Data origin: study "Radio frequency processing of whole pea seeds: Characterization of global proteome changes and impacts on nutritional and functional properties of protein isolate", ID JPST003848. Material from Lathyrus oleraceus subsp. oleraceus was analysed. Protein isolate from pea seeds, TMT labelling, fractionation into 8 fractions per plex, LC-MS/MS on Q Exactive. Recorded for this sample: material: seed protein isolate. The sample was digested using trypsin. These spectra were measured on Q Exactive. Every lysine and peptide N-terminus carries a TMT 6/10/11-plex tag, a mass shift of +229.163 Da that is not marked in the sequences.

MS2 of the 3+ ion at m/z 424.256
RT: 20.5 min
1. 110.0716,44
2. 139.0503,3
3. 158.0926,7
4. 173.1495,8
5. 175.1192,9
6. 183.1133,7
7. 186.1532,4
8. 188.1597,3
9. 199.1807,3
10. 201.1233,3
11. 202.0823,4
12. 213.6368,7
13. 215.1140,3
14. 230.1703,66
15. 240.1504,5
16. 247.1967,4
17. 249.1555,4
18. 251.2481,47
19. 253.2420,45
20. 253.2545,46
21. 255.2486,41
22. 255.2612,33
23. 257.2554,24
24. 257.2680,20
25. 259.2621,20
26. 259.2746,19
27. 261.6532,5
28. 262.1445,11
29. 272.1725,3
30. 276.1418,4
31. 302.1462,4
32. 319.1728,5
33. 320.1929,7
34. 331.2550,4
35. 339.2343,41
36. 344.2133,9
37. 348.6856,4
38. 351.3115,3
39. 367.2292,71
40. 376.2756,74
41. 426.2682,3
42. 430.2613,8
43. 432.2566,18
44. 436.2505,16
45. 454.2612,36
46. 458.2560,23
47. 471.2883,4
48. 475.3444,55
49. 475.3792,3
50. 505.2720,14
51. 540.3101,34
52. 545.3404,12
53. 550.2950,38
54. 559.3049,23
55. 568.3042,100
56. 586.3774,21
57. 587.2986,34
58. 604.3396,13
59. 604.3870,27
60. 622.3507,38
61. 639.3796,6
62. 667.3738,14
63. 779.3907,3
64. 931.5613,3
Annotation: 376.2756: y1 +K, 475.3444: y2 +V, 604.3870: y3 +E, 367.2292: b1 +H, 454.2612: b2 +S, 568.3042: b3 +N, 667.3738: b4 +V, 586.3774: y3-H2O, 436.2505: b2-H2O, 550.2950: b3-H2O, 276.1418: b3-NH3^2, 779.3907: b5-NH3, 339.2343: a1, 426.2682: a2, 540.3101: a3, 639.3796: a4, 202.0823: internal-SN, 110.0716: Imm-H, 230.1703: cleaved tag
Proposed sequence: HSNVEVK, 99%
Mods: only the fixed ones
Calculated monoisotopic mass: 1269.7447 Da
Explained intensity: 52%
Bonds covered: 6 of 6
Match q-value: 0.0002
Observed mass: 1269.746 Da
Likely co-fragmented peptide: NNEHLLSGR, 3+, precursor 423.57. Ions: 175.1192: y1, 319.1728: y3, 432.2566: y4, 458.2560: b2, 545.3404: y5, 587.2986: b3